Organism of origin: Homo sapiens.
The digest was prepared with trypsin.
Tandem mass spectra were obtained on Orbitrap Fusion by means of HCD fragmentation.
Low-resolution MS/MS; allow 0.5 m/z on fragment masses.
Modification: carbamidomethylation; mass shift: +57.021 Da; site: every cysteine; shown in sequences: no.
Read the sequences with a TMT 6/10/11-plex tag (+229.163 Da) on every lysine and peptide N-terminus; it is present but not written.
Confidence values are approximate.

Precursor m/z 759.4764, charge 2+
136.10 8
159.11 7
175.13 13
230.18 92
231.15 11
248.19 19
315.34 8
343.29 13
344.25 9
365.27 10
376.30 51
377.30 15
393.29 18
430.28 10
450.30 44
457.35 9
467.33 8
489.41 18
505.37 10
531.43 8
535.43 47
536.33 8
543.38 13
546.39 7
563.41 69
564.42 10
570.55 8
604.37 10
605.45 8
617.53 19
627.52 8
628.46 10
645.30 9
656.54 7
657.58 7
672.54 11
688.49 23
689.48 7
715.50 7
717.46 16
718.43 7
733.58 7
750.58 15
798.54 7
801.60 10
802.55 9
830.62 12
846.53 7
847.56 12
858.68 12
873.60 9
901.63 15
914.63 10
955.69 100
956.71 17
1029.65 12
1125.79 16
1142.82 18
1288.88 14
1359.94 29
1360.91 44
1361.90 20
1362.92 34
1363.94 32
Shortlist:
1. YGLPGLAQLK, 99%
Theoretical neutral mass: 1516.9383 Da | Precursor mass error: -0.0 ppm | Source protein: Endonuclease G, mitochondrial (ENDOG, Q14249) | Position in protein: 67-76 | Taxon: Homo sapiens | Residues the ladder does not order: none
Annotation: 136.10 is Imm-Y; 365.27 is a1+; 376.30 is y1+; 377.30 is y1+ isotope; 393.29 is b1+; 450.30 is b2+; 489.41 is y2+; 535.43 is a3+; 546.39 is b3-NH3+; 563.41 is b3+; 564.42 is b3+ isotope; 617.53 is y3+; 688.49 is y4+; 717.46 is b5+; 718.43 is b5+ isotope; 750.58 is p-H2O++; 801.60 is y5+; 830.62 is b6+; 858.68 is y6+; 873.60 is a7+; 901.63 is b7+; 955.69 is y7+; 956.71 is y7+ isotope; 1029.65 is b8+; 1125.79 is y9+; 1142.82 is b9+